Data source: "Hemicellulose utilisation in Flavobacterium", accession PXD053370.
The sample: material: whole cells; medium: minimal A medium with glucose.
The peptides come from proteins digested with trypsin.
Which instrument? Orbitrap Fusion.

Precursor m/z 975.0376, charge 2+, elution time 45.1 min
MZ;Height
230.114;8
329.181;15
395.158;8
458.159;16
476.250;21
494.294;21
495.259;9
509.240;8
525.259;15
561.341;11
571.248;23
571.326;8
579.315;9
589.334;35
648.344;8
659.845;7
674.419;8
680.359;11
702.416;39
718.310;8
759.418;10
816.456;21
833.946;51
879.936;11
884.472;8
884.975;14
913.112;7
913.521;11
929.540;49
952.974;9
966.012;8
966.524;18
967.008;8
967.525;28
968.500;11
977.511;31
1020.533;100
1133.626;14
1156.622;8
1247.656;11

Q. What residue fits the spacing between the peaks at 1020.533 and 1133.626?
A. For a gap of 113.093, the match is leucine or isoleucine (L/I), with residue mass 113.084.

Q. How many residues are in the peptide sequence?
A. 17 residues.

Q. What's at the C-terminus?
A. Lysine, K.

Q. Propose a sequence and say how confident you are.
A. TQVFLLNIPDNSLSLFK
Confidence: firm, 99%

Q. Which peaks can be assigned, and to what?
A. b2 at 230.114; b3 at 329.181; b4 at 476.250; y4 at 494.294; a5 at 561.341; b5-H2O at 571.326; b5 at 589.334; a6 at 674.419; b6 at 702.416; b7 at 816.456; b8 at 929.540; prec-NH3 2+ at 966.524; y9 at 1020.533; y10 at 1133.626; y11 at 1247.656

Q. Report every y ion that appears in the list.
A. y4, y9, y10 and y11.

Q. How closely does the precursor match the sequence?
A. Calc. m/z 975.0408, error -3.2 ppm.

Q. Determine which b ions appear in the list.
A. b2, b3, b4, b5, b6, b7 and b8.